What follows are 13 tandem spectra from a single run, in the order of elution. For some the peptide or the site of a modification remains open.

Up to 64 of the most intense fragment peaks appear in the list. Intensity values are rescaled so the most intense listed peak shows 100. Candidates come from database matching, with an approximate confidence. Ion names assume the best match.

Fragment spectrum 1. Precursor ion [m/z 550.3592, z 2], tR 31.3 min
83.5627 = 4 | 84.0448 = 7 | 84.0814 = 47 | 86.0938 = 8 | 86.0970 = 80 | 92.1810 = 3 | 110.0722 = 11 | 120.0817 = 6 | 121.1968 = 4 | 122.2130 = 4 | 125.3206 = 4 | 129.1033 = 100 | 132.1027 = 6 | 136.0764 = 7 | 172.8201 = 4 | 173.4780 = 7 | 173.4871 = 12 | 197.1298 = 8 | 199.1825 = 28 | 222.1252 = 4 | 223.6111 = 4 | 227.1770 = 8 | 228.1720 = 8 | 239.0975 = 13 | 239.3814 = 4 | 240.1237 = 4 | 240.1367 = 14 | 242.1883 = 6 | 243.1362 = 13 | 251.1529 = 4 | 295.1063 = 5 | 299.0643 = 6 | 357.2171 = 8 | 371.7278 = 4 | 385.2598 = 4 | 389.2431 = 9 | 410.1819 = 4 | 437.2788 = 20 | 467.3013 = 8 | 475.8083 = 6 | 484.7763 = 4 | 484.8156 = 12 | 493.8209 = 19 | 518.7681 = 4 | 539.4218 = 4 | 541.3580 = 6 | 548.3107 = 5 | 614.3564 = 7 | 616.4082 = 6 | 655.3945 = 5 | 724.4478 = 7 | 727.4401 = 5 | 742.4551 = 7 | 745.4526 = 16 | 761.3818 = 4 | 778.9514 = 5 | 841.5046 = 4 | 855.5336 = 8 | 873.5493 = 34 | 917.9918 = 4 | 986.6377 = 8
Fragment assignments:
| m/z | ion |
|---|---|
| 84.0448 | Imm-E-H2O |
| 84.0814 | Imm-K-NH3 |
| 86.0970 | Imm-L/I |
| 132.1027 | y1 |
| 199.1825 | a2 |
| 227.1770 | b2 |
| 228.1720 | KV internal |
| 242.1883 | LK internal |
| 243.1362 | y2-H2O |
| 357.2171 | EKV internal |
| 389.2431 | y3 |
| 437.2788 | y7^2+ |
| 475.8083 | b8-H2O^2+ |
| 484.8156 | b8^2+ |
| 493.8209 | y8^2+ |
| 541.3580 | prec-H2O^2+ |
| 616.4082 | y5 |
| 727.4401 | y6-H2O |
| 745.4526 | y6 |
| 855.5336 | y7-H2O |
| 873.5493 | y7 |
| 986.6377 | y8 |
Peptide call: ILKEKVKEL, fairly confident, 95%

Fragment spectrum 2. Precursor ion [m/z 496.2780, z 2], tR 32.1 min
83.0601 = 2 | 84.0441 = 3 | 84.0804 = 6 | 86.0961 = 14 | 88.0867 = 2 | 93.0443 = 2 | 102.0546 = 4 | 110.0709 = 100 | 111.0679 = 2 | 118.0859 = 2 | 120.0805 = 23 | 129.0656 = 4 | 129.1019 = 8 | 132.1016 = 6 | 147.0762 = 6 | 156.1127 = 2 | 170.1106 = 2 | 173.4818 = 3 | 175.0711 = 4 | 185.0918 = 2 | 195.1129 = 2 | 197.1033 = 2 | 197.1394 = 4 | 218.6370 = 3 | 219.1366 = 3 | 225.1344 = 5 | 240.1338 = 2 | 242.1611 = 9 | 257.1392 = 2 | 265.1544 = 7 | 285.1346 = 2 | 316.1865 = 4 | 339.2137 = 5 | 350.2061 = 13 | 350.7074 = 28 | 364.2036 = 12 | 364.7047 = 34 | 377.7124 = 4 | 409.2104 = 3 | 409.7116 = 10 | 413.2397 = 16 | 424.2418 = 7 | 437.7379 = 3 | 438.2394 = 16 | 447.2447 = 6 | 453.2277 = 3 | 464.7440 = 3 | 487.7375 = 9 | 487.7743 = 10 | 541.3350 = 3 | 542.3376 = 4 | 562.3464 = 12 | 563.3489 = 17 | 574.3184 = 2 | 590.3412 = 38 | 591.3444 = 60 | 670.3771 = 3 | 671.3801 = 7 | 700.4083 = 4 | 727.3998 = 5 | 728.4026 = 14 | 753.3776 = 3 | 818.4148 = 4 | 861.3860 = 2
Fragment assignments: no assignments
Peptide call: unidentified

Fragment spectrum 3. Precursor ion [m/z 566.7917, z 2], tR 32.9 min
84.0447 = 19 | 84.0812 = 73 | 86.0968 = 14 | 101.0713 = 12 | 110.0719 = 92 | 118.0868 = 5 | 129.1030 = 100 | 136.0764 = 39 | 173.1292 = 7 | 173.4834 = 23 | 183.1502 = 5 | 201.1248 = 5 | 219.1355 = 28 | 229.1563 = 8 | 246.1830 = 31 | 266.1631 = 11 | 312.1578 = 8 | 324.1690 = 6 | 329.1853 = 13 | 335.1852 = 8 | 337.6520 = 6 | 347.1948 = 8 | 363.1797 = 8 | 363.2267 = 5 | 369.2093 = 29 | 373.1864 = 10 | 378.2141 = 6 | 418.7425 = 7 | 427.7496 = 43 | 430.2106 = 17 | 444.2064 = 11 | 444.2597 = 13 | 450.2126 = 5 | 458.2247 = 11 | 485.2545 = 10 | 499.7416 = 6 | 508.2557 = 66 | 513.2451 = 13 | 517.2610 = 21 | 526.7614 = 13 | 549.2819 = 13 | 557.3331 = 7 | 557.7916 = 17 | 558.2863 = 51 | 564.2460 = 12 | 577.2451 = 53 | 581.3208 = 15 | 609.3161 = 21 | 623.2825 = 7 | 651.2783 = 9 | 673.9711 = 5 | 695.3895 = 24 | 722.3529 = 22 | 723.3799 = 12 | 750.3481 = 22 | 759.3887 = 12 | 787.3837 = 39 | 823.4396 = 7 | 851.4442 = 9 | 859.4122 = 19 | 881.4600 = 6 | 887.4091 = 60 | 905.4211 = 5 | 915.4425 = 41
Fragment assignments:
| m/z | ion |
|---|---|
| 84.0447 | Imm-E-H2O |
| 84.0812 | Imm-K-NH3 |
| 110.0719 | Imm-H |
| 118.0868 | y1 |
| 136.0764 | Imm-Y |
| 229.1563 | y2-NH3 |
| 246.1830 | y2 |
| 324.1690 | SVH internal |
| 363.2267 | y6^2+ |
| 373.1864 | ERS internal |
| 418.7425 | y7-H2O^2+ |
| 427.7496 | y7^2+ |
| 444.2064 | b7^2+ |
| 499.7416 | b8-NH3^2+ |
| 508.2557 | b8^2+ |
| 557.7916 | prec-H2O^2+ |
| 558.2863 | prec-NH3^2+ |
| 564.2460 | b4 |
| 623.2825 | a5 |
| 651.2783 | b5 |
| 722.3529 | a6 |
| 750.3481 | b6 |
| 859.4122 | a7 |
| 887.4091 | b7 |
Peptide call: YDERSVHKV, confident, 99%
Looks chimeric with: RM[+15.9949]SGEPIQTV/2 at m/z 567.28, with y2 219.1355, y3 347.1948, y5 557.3331, b5 577.2451, b7 787.3837, b8 915.4425

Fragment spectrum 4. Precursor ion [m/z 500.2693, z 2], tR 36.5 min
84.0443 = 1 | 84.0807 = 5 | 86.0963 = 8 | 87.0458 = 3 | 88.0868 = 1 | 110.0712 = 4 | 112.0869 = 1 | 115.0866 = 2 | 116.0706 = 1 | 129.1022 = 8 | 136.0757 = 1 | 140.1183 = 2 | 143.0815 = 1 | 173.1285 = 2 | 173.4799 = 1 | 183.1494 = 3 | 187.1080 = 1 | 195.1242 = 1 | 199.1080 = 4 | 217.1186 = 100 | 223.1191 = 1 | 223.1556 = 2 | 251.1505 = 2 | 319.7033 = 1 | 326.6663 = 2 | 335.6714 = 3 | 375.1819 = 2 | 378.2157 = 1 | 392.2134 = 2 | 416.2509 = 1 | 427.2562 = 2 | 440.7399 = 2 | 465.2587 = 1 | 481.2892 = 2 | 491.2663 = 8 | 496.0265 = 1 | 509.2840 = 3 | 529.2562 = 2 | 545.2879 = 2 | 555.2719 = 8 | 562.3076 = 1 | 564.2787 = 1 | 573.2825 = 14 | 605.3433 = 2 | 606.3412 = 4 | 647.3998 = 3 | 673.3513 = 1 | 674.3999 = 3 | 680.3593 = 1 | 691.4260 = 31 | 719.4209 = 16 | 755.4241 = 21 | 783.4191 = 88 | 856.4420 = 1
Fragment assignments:
| m/z | ion |
|---|---|
| 86.0963 | Imm-L/I |
| 112.0869 | Imm-R-NH3 |
| 199.1080 | y2-H2O |
| 217.1186 | y2 |
| 326.6663 | b6-H2O^2+ |
| 335.6714 | b6^2+ |
| 375.1819 | b3 |
| 392.2134 | b7^2+ |
| 427.2562 | y4 |
| 440.7399 | b8^2+ |
| 491.2663 | prec-H2O^2+ |
| 509.2840 | b5-CH4SO |
| 545.2879 | a5 |
| 555.2719 | b5-H2O |
| 573.2825 | b5 |
| 606.3412 | b6-CH4SO |
| 719.4209 | b7-CH4SO |
| 755.4241 | a7 |
| 783.4191 | b7 |
Peptide call: RM[+15.9949]APTPIPT, fairly confident, 85%

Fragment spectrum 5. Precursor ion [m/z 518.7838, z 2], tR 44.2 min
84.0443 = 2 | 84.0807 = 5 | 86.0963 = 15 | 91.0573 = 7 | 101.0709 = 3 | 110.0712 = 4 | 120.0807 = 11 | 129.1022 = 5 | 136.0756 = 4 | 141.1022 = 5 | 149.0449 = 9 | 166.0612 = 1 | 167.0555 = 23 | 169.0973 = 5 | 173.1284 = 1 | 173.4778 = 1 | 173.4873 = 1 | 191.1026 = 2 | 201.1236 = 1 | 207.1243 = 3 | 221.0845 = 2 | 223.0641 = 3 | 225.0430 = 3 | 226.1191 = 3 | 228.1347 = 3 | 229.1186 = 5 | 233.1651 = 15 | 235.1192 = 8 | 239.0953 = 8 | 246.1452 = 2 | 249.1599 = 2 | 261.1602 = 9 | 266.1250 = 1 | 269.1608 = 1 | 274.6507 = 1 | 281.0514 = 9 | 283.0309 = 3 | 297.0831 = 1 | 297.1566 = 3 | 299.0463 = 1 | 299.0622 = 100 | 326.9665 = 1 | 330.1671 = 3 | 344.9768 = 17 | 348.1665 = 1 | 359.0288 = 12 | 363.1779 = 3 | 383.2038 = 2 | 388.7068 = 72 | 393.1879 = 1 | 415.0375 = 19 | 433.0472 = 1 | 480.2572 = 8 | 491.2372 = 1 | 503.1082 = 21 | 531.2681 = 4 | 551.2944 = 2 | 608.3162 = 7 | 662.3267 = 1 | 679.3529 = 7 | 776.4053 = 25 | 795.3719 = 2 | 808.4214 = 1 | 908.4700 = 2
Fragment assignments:
| m/z | ion |
|---|---|
| 84.0443 | Imm-Q-NH3 |
| 86.0963 | Imm-L/I |
| 101.0709 | Imm-Q |
| 110.0712 | Imm-H |
| 120.0807 | Imm-F |
| 226.1191 | PAG internal |
| 228.1347 | y2-H2O |
| 229.1186 | y2-NH3 |
| 233.1651 | a2 |
| 246.1452 | y2 |
| 261.1602 | b2 |
| 297.1566 | PAGA internal |
| 363.1779 | PHQ internal |
| 383.2038 | y3 |
| 388.7068 | y8^2+ |
| 480.2572 | y4 |
| 531.2681 | PAGAPH internal |
| 551.2944 | y5 |
| 608.3162 | y6 |
| 662.3267 | y7-NH3 |
| 679.3529 | y7 |
| 776.4053 | y8 |
Peptide call: FIPAGAPHQV, confident, 99%

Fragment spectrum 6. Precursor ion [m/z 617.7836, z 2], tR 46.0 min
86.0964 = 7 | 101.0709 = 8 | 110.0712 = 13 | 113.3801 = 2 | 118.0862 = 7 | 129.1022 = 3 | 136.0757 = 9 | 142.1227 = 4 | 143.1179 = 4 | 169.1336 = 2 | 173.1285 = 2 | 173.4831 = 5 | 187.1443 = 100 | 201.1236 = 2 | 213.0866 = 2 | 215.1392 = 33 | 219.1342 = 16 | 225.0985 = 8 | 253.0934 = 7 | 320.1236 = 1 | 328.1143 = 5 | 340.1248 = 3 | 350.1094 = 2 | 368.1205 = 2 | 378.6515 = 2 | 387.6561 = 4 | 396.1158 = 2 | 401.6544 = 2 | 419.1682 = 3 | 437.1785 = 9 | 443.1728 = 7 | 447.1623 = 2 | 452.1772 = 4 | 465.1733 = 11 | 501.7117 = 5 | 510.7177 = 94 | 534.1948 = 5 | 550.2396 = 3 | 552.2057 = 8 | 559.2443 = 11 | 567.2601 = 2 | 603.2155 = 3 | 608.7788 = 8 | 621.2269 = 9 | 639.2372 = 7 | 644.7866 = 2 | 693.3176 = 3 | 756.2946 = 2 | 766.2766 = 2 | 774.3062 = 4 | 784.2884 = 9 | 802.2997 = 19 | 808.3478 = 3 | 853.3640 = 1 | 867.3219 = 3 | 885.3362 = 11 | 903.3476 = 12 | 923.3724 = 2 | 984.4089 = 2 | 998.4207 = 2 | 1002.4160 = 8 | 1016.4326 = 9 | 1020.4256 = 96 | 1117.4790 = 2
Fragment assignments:
| m/z | ion |
|---|---|
| 86.0964 | Imm-L/I |
| 110.0712 | Imm-H |
| 118.0862 | y1 |
| 136.0757 | Imm-Y |
| 187.1443 | a2 |
| 201.1236 | y2-H2O |
| 213.0866 | PD internal |
| 215.1392 | b2 |
| 219.1342 | y2 |
| 225.0985 | HS internal |
| 253.0934 | DH internal |
| 328.1143 | PDD internal |
| 340.1248 | DHS internal |
| 368.1205 | DDH internal |
| 465.1733 | PDDH internal |
| 501.7117 | y9-H2O^2+ |
| 510.7177 | y9^2+ |
| 550.2396 | b10-H2O^2+ |
| 552.2057 | PDDHS internal |
| 559.2443 | b10^2+ |
| 567.2601 | y10^2+ |
| 608.7788 | prec-H2O^2+ |
| 639.2372 | PDDHSS internal |
| 693.3176 | y6 |
| 808.3478 | y7 |
| 853.3640 | b8 |
| 923.3724 | y8 |
| 998.4207 | b9-H2O |
| 1002.4160 | y9-H2O |
| 1016.4326 | b9 |
| 1020.4256 | y9 |
| 1117.4790 | b10 |
Peptide call: TLPDDHSSYTV, confident, 99%

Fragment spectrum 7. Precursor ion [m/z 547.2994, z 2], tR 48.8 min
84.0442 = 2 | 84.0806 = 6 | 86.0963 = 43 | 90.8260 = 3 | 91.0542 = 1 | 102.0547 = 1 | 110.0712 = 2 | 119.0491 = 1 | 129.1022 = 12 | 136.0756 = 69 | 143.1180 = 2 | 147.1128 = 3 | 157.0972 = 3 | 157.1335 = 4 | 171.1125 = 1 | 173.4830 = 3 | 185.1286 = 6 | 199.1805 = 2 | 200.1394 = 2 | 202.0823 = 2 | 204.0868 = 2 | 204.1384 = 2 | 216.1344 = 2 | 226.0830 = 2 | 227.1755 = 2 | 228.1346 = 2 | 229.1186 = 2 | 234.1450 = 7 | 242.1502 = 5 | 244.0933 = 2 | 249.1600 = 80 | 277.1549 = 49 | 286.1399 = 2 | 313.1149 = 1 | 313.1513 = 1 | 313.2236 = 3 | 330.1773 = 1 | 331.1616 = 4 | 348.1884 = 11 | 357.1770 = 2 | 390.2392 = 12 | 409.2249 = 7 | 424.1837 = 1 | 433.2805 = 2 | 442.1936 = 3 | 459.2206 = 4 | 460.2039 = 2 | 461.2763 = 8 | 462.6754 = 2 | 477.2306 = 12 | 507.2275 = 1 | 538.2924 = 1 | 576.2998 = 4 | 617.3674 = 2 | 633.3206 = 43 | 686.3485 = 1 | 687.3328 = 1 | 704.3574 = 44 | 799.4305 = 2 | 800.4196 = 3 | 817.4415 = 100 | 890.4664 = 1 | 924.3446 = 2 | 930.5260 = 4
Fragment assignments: no assignments
Peptide call: unidentified

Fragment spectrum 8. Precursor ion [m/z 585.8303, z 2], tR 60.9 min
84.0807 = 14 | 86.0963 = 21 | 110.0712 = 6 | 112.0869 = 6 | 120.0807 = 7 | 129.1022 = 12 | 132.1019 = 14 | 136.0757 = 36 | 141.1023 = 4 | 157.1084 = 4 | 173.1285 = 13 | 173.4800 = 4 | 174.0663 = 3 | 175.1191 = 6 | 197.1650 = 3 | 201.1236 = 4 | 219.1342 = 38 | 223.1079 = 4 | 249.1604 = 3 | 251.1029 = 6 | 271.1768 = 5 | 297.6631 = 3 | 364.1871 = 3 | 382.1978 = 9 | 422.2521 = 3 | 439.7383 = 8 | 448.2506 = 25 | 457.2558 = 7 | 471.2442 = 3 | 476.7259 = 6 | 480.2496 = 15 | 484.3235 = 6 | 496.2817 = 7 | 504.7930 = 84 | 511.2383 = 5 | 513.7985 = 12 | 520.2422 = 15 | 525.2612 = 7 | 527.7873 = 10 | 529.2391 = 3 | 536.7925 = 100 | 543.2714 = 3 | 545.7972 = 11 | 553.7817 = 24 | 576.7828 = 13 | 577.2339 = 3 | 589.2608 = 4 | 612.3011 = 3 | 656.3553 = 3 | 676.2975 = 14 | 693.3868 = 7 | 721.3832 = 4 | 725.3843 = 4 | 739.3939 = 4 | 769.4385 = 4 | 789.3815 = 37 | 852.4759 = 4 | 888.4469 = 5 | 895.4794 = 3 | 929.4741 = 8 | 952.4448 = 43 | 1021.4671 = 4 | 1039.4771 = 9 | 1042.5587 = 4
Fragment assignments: no assignments
Peptide call: not identified

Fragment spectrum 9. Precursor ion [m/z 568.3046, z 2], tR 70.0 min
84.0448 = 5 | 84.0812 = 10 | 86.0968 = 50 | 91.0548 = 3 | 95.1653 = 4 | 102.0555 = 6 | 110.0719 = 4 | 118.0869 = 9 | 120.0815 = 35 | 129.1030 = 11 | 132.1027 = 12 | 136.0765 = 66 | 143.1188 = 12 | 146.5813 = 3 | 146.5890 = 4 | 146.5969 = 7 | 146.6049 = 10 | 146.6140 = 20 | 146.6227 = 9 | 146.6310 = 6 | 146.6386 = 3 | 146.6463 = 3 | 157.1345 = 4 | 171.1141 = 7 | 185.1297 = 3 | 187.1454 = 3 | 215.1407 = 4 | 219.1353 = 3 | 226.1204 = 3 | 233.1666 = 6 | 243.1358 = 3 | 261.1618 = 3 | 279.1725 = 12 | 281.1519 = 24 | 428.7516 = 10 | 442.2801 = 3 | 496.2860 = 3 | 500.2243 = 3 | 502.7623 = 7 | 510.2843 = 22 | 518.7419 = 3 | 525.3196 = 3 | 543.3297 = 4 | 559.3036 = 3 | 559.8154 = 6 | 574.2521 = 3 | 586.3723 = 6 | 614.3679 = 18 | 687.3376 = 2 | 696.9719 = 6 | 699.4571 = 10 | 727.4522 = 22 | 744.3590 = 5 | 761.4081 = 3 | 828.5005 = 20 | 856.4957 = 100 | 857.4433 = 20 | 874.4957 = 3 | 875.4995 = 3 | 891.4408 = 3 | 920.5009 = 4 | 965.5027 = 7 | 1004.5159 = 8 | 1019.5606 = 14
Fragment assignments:
| m/z | ion |
|---|---|
| 84.0448 | Imm-E-H2O |
| 84.0812 | Imm-K-NH3 |
| 86.0968 | Imm-L/I |
| 102.0555 | Imm-E |
| 120.0815 | Imm-F |
| 132.1027 | y1 |
| 143.1188 | a2 |
| 171.1141 | b2 |
| 261.1618 | y2-H2O |
| 279.1725 | y2 |
| 502.7623 | b9^2+ |
| 559.3036 | prec-H2O^2+ |
| 744.3590 | b7 |
| 857.4433 | b8 |
| 965.5027 | y8 |
| 1004.5159 | b9 |
Peptide call: GLSDNKEIFL, leaning, 70%
Looks chimeric with: RTIATALEYV/2 at m/z 568.82, with y1 118.0869, y2 281.1519, b4 442.2801, b5 543.3297, b6 614.3679, b7 727.4522, b8 856.4957, b9 1019.5606

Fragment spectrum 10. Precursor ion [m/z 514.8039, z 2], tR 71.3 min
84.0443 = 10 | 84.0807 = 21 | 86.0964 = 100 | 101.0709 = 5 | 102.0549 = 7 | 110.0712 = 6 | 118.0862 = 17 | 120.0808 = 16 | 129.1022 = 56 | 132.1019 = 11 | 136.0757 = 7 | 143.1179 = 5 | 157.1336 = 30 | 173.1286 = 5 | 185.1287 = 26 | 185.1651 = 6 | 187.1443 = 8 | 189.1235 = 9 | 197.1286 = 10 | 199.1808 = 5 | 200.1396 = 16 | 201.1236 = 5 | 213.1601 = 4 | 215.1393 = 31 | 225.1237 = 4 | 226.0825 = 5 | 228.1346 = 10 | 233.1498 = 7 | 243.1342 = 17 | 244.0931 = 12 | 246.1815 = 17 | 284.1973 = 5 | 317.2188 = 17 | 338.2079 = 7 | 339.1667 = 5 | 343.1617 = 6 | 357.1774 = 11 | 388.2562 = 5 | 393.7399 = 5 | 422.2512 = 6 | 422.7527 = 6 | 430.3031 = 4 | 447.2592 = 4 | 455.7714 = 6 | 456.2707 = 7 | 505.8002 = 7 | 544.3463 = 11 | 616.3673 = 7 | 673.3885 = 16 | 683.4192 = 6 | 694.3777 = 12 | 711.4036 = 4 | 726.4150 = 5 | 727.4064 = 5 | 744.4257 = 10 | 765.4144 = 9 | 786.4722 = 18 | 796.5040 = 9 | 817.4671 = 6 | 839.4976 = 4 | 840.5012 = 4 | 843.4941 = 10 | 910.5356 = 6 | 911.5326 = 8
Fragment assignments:
| m/z | ion |
|---|---|
| 84.0443 | Imm-E-H2O |
| 84.0807 | Imm-K-NH3 |
| 86.0964 | Imm-L/I |
| 102.0549 | a1 |
| 118.0862 | y1 |
| 200.1396 | AK internal |
| 215.1393 | a2 |
| 225.1237 | b2-H2O |
| 226.0825 | EN-H2O internal |
| 228.1346 | NL internal |
| 243.1342 | b2 |
| 244.0931 | EN internal |
| 246.1815 | y2 |
| 317.2188 | y3 |
| 338.2079 | b3-H2O |
| 339.1667 | LEN-H2O internal |
| 357.1774 | LEN internal |
| 393.7399 | y7^2+ |
| 430.3031 | y4 |
| 447.2592 | b8-H2O^2+ |
| 505.8002 | prec-H2O^2+ |
| 544.3463 | y5 |
| 673.3885 | y6 |
| 694.3777 | b6-H2O |
| 765.4144 | b7-H2O |
| 786.4722 | y7 |
Peptide call: ELLENLAKV, confident, 98%
Looks chimeric with: ALVQDLAKAV/2 at m/z 514.31, with b2 185.1287, y2 189.1235, b3 284.1973, y4 388.2562, y6 616.3673, b7 711.4036, y7 744.4257, b8 839.4976, y8 843.4941, b9 910.5356

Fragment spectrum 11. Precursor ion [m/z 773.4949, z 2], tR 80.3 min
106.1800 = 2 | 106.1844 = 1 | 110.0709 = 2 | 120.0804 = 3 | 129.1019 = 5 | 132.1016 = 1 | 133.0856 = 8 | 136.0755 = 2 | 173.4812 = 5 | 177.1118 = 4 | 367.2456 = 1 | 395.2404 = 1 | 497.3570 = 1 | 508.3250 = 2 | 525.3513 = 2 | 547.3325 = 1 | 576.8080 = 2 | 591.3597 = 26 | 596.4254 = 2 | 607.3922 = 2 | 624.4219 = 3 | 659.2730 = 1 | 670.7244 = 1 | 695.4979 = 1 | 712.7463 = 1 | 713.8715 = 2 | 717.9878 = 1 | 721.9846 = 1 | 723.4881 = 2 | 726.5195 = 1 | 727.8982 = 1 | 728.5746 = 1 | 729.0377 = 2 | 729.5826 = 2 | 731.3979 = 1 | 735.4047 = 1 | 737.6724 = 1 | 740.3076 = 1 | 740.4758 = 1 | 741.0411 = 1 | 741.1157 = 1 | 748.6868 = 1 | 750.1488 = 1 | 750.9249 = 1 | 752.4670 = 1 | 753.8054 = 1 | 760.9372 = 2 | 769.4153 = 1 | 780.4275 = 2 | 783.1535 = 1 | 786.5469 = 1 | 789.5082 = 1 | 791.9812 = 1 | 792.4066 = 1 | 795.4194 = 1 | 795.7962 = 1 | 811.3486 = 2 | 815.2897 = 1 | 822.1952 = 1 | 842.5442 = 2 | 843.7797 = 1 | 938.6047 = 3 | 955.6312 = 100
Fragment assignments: no assignments
Peptide call: unknown

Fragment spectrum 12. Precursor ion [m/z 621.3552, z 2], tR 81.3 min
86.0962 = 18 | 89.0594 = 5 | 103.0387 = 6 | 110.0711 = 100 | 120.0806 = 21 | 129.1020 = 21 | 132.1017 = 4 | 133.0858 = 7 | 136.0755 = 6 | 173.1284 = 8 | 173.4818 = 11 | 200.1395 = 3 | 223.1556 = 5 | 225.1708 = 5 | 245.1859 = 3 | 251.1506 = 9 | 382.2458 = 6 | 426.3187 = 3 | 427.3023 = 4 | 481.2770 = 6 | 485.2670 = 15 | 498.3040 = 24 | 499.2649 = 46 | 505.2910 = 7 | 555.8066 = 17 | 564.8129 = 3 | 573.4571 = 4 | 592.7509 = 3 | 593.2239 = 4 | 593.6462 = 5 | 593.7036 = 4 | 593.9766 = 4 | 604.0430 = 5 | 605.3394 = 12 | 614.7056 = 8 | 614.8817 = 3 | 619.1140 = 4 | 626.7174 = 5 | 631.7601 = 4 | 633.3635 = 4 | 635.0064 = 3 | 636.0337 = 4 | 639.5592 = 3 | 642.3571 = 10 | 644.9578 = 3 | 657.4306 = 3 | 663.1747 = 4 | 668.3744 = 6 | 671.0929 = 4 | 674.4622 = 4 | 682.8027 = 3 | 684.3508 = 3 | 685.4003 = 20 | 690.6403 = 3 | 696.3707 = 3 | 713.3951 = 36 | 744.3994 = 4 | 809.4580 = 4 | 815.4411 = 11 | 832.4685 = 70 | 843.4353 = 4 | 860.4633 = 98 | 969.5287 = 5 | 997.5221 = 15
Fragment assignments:
| m/z | ion |
|---|---|
| 86.0962 | Imm-L/I |
| 110.0711 | Imm-H |
| 120.0806 | Imm-F |
| 132.1017 | y1 |
| 223.1556 | HL-CO internal |
| 245.1859 | y2 |
| 251.1506 | HL internal |
| 382.2458 | y3 |
| 481.2770 | b4-NH3 |
| 498.3040 | b4 |
| 499.2649 | b9^2+ |
| 555.8066 | b10^2+ |
| 642.3571 | b6 |
| 685.4003 | a7 |
| 696.3707 | b7-NH3 |
| 713.3951 | b7 |
| 744.3994 | y7 |
| 832.4685 | a8 |
| 843.4353 | b8-NH3 |
| 860.4633 | b8 |
| 969.5287 | a9 |
| 997.5221 | b9 |
Peptide call: RLLDSGAFHLL, fairly confident, 95%

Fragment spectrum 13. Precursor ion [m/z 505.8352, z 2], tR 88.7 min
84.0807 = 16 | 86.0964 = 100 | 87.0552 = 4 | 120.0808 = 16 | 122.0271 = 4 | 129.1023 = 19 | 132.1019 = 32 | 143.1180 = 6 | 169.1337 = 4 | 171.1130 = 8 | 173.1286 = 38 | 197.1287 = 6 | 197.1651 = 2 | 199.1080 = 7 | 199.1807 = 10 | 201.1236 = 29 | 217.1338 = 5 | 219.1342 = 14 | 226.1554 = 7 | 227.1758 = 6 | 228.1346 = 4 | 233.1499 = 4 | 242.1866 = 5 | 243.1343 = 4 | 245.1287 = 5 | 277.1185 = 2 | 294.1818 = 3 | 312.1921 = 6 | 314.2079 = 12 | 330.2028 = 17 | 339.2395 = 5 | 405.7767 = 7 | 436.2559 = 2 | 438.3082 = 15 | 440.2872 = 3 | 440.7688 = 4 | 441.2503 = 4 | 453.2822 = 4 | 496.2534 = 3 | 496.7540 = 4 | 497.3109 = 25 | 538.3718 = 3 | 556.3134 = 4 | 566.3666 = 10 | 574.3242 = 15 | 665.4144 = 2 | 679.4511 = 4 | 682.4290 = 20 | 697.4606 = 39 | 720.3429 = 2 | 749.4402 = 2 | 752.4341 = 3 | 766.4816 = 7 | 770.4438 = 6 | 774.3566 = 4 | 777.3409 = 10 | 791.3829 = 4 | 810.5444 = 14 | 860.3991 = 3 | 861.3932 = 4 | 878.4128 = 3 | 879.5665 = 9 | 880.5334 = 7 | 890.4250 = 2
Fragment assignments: no assignments
Peptide call: no reliable match

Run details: Source organism: Homo sapiens. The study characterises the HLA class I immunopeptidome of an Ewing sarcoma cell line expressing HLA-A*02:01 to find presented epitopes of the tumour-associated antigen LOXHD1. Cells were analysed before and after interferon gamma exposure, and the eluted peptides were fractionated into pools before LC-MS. Sample details: run type: fraction series; strain: SK-N-MC expressing HLA-A*02:01; material: cells; health: Ewing sarcoma; treatment: interferon gamma; dose: 100 IU/mL; time: 24 h; extract: HLA class I peptides (bb7.2 immunoprecipitation); fraction: 4. The peptides were measured without protease digestion. Fragment spectra were generated by HCD and measured on Orbitrap Fusion.